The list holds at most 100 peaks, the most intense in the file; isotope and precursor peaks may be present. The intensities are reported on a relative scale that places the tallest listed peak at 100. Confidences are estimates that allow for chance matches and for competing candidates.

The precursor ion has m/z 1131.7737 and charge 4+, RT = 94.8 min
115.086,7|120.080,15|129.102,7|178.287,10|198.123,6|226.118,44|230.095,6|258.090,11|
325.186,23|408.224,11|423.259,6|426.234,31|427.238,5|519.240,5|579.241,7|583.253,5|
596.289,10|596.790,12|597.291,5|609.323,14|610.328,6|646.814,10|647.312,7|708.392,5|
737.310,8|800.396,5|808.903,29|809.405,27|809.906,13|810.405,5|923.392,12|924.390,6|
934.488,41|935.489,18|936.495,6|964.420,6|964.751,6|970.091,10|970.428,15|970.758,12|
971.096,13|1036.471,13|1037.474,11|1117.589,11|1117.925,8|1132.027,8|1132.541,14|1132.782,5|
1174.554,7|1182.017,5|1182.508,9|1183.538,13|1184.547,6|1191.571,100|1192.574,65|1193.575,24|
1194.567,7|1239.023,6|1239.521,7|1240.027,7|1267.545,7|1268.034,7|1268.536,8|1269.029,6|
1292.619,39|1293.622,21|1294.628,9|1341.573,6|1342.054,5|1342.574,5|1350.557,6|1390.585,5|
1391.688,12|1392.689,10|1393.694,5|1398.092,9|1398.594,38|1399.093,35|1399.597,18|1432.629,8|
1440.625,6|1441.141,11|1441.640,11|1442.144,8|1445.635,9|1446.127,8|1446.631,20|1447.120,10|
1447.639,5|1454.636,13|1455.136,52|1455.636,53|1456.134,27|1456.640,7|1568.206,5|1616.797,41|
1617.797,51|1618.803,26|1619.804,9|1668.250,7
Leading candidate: YGKDDSAWLFFDSMADRDGGQNGFNIPQVTPC[Carbamidomethyl]PEVGEYLK
Assignment confidence: confident
Mods: carbamidomethylation on C32
Formula: C201H291N51O65S2
Theoretical neutral mass: 4523.0475 Da
Precursor mass error: +4.0 ppm
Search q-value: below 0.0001
Species: Homo sapiens
Order not shown by the fragments: Y1-D5, S6-A7, F11-D12, S13-N22, F24-N25, P27-Q28, P31-C32, P33-E34, G36-E37, Y38-K40
Fragment assignments:
| m/z | ion |
|---|---|
| 423.259 | y3 |
| 609.323 | y5 |
| 708.392 | y6 |
| 934.488 | y8 |
| 1191.571 | y10 |
| 596.289 | y10 2+ |
| 1292.619 | y11 |
| 646.814 | y11 2+ |
| 1391.688 | y12 |
| 1616.797 | y14 |
| 808.903 | y14 2+ |
| 579.241 | b5 |
| 737.310 | b7 |
| 923.392 | b8 |
| 1036.471 | b9 |
| 1183.538 | b10 |
| 1445.635 | b12 |
| 1239.023 | b22 2+ |
| 1267.545 | b23 2+ |
| 1398.092 | b25 2+ |
| 1454.636 | b26 2+ |
| 970.091 | b26 3+ |
| 129.102 | y1-H2O |
| 1174.554 | y10-NH3 |
| 800.396 | y14-NH3 2+ |
| 198.123 | internal-PQ-CO |
| 226.118 | internal-PQ |
| 230.095 | internal-PC[Carbamidomethyl]-CO |
| 258.090 | internal-PC[Carbamidomethyl] |
| 325.186 | internal-NIP |
| 426.234 | internal-PQVT |
| 583.253 | internal-PC[Carbamidomethyl]PEV |
| 120.080 | immonium F |
| 427.238 | internal-PQVT isotope |
| 596.790 | y10 2+ isotope |
| 597.291 | y10 2+ 2nd isotope |
| 610.328 | y5 isotope |
| 647.312 | y11 2+ isotope |
| 809.405 | y14 2+ isotope |
| 809.906 | y14 2+ 2nd isotope |
| 810.405 | y14 2+ 3rd isotope |
| 924.390 | b8 isotope |
| 935.489 | y8 isotope |
| 936.495 | y8 2nd isotope |
| 970.428 | b26 3+ isotope |
| 970.758 | b26 3+ 2nd isotope |
| 971.096 | b26 3+ 3rd isotope |
| 1037.474 | b9 isotope |
| 1184.547 | b10 isotope |
| 1192.574 | y10 isotope |
| 1193.575 | y10 2nd isotope |
| 1239.521 | b22 2+ isotope |
| 1240.027 | b22 2+ 2nd isotope |
| 1293.622 | y11 isotope |
| 1294.628 | y11 2nd isotope |
| 1392.689 | y12 isotope |
| 1393.694 | y12 2nd isotope |
| 1617.797 | y14 isotope |
| 1618.803 | y14 2nd isotope |
| 1619.804 | y14 3rd isotope |

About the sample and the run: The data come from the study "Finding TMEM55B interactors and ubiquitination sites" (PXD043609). The biological source of the sample is Homo sapiens. The study asks how the lysosomal protein TMEM55B coordinates cellular responses to oxidative stress. GFP-tagged TMEM55B (wild type or the PPXY-motif mutant P66A) was immunoprecipitated from U2OS cells treated with or without sodium arsenite, and the interactors and ubiquitination sites of TMEM55B were identified by mass spectrometry. Recorded for this sample: strain: U2OS; material: cells; genotype: overexpression of TMEM55B-GFP; extract: GFP immunoprecipitation, gel bands. Proteins were cut into peptides with trypsin. Instrument = Orbitrap Fusion Lumos; fragmentation = HCD.